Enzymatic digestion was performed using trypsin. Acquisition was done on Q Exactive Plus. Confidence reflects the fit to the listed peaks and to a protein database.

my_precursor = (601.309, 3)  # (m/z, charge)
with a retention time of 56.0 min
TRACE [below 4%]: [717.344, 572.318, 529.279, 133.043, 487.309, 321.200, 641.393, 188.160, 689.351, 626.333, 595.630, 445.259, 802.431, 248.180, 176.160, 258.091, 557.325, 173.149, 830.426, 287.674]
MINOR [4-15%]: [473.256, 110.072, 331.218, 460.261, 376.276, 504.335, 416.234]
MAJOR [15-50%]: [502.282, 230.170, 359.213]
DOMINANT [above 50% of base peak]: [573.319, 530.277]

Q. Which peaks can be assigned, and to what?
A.
230.170,tag ion
359.213,b1
110.072,imm. H
331.218,a1
460.261,b2
376.276,y1
504.335,y2
717.344,b4
133.043,imm. C(cam)
487.309,y2-NH3
321.200,y3 2+
641.393,y3
689.351,a4
595.630,precursor-NH3 3+
802.431,a5
830.426,b5

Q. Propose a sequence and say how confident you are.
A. [TMT6plex]-ETPC[Carbamidomethyl]IC[Carbamidomethyl]GNHQK[TMT6plex], 99%